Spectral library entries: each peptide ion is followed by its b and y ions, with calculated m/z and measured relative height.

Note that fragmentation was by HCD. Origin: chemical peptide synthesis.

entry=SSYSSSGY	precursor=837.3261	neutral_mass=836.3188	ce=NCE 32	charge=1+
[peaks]
175.0713 (90.92) b2+
182.0812 (69.68) y1+
239.1026 (100.00) y2+
326.1347 (72.71) y3+
338.1347 (81.84) b3+
413.1667 (42.43) y4+
425.1667 (81.84) b4+
500.1987 (39.40) y5+
663.2620 (24.24) y6+

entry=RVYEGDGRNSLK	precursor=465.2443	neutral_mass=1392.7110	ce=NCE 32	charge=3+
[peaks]
147.1128 (37.99) y1+
256.1768 (7.00) b2+
260.1969 (4.00) y2+
274.6450 (2.00) b4++
303.1557 (1.00) b5++
337.7008 (46.00) y6++
347.2289 (1.00) y3+
395.2143 (6.00) y7++
419.2401 (26.00) b3+
423.7250 (7.00) y8++
461.2718 (2.00) y4+
467.2305 (7.00) b8++
488.2463 (2.00) y9++
524.2520 (25.00) b9++
548.2827 (22.00) b4+
567.7679 (100.00) b10++
569.7780 (3.00) y10++
605.3042 (10.00) b5+
624.3100 (34.01) b11++
674.3944 (7.00) y6+
720.3311 (49.00) b6+
789.4213 (7.00) y7+
846.4428 (5.00) y8+
975.4854 (2.00) y9+

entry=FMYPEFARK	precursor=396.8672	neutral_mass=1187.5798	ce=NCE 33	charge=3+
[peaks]
147.1128 (6.00) y1+
261.1634 (5.00) y4++
279.1162 (15.00) b2+
303.2139 (5.00) y2+
325.6847 (1.00) y5++
374.2110 (100.00) y6++
374.2510 (15.00) y3+
442.1795 (3.00) b3+
455.7427 (9.00) y7++
521.3195 (83.01) y4+
650.3621 (79.00) y5+
747.4148 (91.99) y6+
910.4781 (4.00) y7+